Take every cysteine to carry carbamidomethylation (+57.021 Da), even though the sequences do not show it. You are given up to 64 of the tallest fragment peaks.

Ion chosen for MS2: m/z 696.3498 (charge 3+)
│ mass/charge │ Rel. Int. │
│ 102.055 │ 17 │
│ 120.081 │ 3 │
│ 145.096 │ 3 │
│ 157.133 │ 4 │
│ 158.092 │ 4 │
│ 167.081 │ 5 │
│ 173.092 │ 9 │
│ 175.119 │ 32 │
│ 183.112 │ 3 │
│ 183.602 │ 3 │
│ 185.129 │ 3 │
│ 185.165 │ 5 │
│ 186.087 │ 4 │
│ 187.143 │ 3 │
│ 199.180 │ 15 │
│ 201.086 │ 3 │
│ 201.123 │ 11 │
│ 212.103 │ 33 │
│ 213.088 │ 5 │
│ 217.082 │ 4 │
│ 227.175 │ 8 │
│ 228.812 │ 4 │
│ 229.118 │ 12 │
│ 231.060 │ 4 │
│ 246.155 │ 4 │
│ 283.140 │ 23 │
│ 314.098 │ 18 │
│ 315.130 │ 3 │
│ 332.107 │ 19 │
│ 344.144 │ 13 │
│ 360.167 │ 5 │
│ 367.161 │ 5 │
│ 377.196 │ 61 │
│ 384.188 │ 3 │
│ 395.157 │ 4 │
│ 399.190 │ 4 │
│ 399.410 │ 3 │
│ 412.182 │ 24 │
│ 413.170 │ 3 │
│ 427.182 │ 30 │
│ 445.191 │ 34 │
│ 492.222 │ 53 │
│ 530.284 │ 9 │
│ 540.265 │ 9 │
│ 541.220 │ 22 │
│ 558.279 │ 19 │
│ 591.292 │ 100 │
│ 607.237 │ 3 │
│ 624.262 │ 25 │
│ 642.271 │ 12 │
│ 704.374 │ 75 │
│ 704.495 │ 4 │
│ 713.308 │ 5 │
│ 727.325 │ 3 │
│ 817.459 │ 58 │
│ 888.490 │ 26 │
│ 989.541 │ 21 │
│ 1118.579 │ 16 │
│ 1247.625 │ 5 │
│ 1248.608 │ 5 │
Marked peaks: 175.119 y1 +R | 246.155 y2 +A | 377.196 y3 +M | 492.222 y4 +D | 591.292 y5 +V | 704.374 y6 +L | 817.459 y7 +L | 888.490 y8 +A | 989.541 y9 +T | 1118.579 y10 +E | 1247.625 y11 +E | 229.118 b2 +ID | 344.144 b3 +D | 445.191 b4 +T | 558.279 b5 +L | 158.092 y1-NH3 | 360.167 y3-NH3 | 427.182 b4-H2O | 540.265 b5-H2O | 201.123 a2 | 530.284 a5 | 145.096 internal TA-CO | 157.133 internal AL-CO | 173.092 internal TA | 185.129 internal AL | 186.087 internal NA | 199.180 internal LL-CO | 201.086 internal AE | 212.103 internal PN | 217.082 internal DT | 227.175 internal LL | 231.060 internal DD | 283.140 internal PNA | 314.098 internal DDT-H2O | 315.130 internal NAE | 332.107 internal DDT | 412.182 internal PNAE | 541.220 internal PNAEE | 642.271 internal PNAEET | 102.055 Imm-E
Interpretation: IDDTLPNAEETALLVDMAR
Probability: 99%
Also possible: none close
Calculated monoisotopic mass: 2086.0252 Da; Error: +1.1 ppm; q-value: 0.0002; Organism: Caulobacter vibrioides; Neutral mass: 2086.028 Da; Specificity: one end was not made by the enzyme

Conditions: Organism(s): Caulobacter vibrioides. The study maps protein interaction partners of the cell-division regulator DipM and its autolysin targets in Caulobacter crescentus by crosslinking co-immunoprecipitation and mass spectrometry. These runs belong to the SdpA-FLAG bait experiment, in which the FLAG-tagged lytic transglycosylase SdpA is compared with an untagged SdpA control strain. Sample conditions: strain: NA1000 derivative; material: cells; extract: anti-FLAG co-immunoprecipitation after formaldehyde crosslinking. The enzyme used for digestion was trypsin. Instrument: Q Exactive Plus, HCD.